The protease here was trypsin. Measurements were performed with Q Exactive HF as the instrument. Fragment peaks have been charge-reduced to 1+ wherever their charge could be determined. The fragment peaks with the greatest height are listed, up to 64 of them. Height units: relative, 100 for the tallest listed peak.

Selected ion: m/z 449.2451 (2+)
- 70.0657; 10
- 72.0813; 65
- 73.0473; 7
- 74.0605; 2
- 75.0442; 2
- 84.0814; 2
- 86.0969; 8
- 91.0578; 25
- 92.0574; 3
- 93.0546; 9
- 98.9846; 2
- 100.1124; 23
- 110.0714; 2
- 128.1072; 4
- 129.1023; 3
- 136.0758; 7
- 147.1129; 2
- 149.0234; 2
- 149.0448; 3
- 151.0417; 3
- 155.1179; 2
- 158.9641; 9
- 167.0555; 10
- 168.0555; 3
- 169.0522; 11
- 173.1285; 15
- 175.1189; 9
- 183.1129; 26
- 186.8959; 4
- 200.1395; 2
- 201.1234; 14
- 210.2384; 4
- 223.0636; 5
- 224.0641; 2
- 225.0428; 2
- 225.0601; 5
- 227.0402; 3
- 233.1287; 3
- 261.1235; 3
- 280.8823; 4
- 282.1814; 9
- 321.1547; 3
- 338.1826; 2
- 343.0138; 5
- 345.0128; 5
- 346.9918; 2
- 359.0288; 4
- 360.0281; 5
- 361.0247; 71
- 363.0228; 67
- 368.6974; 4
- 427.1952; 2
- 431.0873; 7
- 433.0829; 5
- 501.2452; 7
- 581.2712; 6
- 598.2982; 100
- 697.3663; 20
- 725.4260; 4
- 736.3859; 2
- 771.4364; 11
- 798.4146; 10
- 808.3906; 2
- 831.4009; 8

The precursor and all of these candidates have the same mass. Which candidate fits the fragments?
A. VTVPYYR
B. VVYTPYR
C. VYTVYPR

A; VTVPYYR. Matched fragment ions of the b and y series: 7 for A, 3 for B and 2 for C.

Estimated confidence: 99%
Annotation:
  70.0657 immonium P
  72.0813 immonium V
  74.0605 immonium T
  136.0758 immonium Y
  173.1285 a2+
  175.1189 y1+
  183.1129 b2-H2O+
  201.1234 b2+
  233.1287 internal PY-CO
  261.1235 internal PY
  282.1814 b3-H2O+
  321.1547 y2-NH3+
  338.1826 y2+
  501.2452 y3+
  581.2712 y4-NH3+
  598.2982 y4+
  697.3663 y5+
  798.4146 y6+